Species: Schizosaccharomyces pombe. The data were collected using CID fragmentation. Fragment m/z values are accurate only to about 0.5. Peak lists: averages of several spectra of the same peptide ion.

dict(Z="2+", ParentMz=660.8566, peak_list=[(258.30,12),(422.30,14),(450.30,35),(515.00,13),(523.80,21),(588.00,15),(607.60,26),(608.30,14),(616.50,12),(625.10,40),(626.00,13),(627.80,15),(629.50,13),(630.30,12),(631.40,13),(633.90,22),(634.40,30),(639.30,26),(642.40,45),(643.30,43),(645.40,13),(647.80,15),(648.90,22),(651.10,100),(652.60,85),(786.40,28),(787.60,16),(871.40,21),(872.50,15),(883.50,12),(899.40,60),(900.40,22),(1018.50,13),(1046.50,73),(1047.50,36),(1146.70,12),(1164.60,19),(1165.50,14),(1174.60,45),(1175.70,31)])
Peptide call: RPPSAYNLFQK [very strong]
Explained intensity: 42%
Protein match: HMG box-containing protein C28F2.11 (SPBC28F2.11, Q9USU7)
Protein positions: 119-129
Order taken from the database: P2-S4, A5-N7
Matched peaks: 422.30 y3; 450.30 b8 2+; 523.80 b9 2+; 588.00 b10 2+; 786.40 b7; 787.60 b7 13C; 883.50 y7; 899.40 b8; 900.40 b8 13C; 1018.50 a9; 1046.50 b9; 1047.50 b9 13C; 1164.60 y10; 1165.50 y10 13C; 1174.60 b10; 1175.70 b10 13C